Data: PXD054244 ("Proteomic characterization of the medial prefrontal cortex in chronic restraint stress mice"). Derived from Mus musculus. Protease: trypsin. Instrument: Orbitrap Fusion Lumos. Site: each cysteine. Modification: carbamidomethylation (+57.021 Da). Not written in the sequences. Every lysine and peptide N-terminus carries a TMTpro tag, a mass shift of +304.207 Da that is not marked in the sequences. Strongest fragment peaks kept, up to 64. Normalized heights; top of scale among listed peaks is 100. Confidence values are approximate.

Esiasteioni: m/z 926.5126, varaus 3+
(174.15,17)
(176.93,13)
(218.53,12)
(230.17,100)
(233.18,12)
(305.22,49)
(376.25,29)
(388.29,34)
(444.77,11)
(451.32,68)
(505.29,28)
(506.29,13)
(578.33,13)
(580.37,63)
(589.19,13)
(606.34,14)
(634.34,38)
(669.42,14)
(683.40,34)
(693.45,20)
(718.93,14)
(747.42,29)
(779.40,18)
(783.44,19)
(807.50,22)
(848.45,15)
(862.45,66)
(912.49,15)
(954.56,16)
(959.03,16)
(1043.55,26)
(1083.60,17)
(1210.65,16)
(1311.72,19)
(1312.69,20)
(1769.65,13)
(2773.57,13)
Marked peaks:
451.32  y1
580.37  y2
693.45  y3
807.50  y4
954.56  y5
1083.60  y6
376.25  b1
505.29  b2
634.34  b3
747.42  b4
862.45  b5
683.40  b7(2+)
783.44  b9(2+)
912.49  b11(2+)
606.34  a3
305.22  cleaved tag
Rank 1: AEEIDAKAEEEFNIEK
Confidence in the match: confident
Calculated monoisotopic mass: 2776.4952 Da
Precursor mass error: +7.5 ppm
Bond coverage: 13 of 15
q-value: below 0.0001
Order not shown by the fragments: A6-K7, A8-E9